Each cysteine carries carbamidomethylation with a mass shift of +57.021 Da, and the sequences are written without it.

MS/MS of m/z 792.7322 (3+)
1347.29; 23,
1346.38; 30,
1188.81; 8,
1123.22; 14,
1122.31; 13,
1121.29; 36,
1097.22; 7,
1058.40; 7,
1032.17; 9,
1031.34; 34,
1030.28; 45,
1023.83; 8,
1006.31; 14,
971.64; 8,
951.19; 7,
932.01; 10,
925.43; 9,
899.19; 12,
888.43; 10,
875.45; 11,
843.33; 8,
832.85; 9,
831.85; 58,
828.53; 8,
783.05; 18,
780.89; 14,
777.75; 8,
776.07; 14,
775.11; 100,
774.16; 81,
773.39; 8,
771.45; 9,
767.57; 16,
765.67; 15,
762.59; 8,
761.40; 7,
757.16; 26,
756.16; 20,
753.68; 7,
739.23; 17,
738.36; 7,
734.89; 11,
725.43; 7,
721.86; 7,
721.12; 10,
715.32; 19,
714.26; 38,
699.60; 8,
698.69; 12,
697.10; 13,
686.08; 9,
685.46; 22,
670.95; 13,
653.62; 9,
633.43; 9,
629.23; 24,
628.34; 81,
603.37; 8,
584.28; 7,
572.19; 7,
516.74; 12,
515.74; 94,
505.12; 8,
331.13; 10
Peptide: M[Oxidation]VQLLIEYDPQPPYDVGAPSK - 0.90
PTMs: oxidation on M1 | Calculated monoisotopic mass: 2375.1719 Da | Precursor error: +1.2 ppm | Backbone bonds with an ion: 7 of 20 | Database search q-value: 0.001 | Residues the ladder does not order: M1-L5, P10-Q11, P12-A18, P19-K21
Peaks accounted for:
m/z 331.13: y3+
m/z 1030.28: y10+
m/z 515.74: y10++
m/z 628.34: y12++
m/z 767.57: y14++
m/z 831.85: y15++
m/z 888.43: y16++
m/z 714.26: b6+
m/z 1006.31: b8+
m/z 1121.29: b9+
m/z 1346.38: b11+
m/z 1023.83: b18++
m/z 697.10: b6-NH3+
m/z 715.32: b6+ iso1
m/z 1031.34: y10+ iso1
m/z 1122.31: b9+ iso1
m/z 1347.29: b11+ iso1

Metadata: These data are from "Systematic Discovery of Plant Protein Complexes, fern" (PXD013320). Origin (species): Ceratopteris richardii. Sample conditions: run type: fraction series; material: frond extract; extract: native extract, size exclusion chromatography. Proteins were subjected to digestion with trypsin. The measurements were made on Orbitrap Fusion. Fragment masses are of low resolution, good to about 0.5 m/z.